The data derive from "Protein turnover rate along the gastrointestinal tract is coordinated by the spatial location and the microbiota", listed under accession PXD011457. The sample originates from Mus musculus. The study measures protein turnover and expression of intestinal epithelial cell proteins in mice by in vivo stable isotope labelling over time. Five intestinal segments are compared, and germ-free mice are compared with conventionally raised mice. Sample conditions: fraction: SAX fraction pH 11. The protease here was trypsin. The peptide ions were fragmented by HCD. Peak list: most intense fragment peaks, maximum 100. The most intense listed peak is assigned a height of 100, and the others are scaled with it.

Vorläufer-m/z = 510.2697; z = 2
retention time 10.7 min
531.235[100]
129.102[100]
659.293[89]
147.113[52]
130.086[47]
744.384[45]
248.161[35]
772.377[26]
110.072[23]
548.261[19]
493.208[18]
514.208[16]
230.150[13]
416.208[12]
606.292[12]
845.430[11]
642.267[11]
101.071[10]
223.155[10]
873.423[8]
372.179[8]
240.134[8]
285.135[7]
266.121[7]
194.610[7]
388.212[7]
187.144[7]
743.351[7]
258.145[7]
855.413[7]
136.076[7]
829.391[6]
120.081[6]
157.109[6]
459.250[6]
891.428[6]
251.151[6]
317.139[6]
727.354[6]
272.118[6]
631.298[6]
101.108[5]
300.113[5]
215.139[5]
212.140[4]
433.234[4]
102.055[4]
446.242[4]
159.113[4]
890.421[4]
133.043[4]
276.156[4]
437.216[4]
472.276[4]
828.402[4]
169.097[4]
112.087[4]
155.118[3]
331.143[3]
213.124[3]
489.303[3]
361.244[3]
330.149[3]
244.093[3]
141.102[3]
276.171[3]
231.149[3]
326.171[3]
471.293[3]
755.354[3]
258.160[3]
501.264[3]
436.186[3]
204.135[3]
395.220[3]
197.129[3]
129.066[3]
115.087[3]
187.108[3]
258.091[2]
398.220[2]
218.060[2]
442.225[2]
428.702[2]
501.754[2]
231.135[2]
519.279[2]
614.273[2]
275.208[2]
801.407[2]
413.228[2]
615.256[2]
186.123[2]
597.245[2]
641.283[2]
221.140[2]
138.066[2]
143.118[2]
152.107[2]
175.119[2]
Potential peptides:
* RC[Carbamidomethyl]VDQLTK [confident, 99%]
Molecular formula: C41H74N14O14S
Monoisotopic mass: 1018.5230 Da
Mass error: +1.8 ppm
Share of listed intensity explained: 70%
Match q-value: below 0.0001
Protein match: F-BAR and double SH3 domains protein 2 (Fchsd2, Q3USJ8)
Residues: 129-136
Taxon: Mus musculus
Identified fragments:
101.071 → immonium Q
101.108 → immonium K
112.087 → immonium R-NH3
129.102 → y1-H2O
130.086 → y1-NH3
133.043 → immonium C(cam)
147.113 → y1
187.144 → LT-CO internal
197.129 → LT-H2O internal
215.139 → LT internal
230.150 → y2-H2O
231.135 → y2-NH3
244.093 → DQ internal
248.161 → y2
266.121 → b4²⁺
300.113 → b2-NH3
317.139 → b2
330.149 → b5²⁺
361.244 → y3
388.212 → a3
416.208 → b3
428.702 → b7-NH3²⁺
437.216 → b7²⁺
471.293 → y4-H2O
472.276 → y4-NH3
489.303 → y4
501.264 → precursor-H2O²⁺
501.754 → precursor-NH3²⁺
514.208 → b4-NH3
531.235 → b4
631.298 → a5
641.283 → b5-H2O
642.267 → b5-NH3
659.293 → b5
744.384 → a6
755.354 → b6-NH3
772.377 → b6
845.430 → a7
855.413 → b7-H2O
873.423 → b7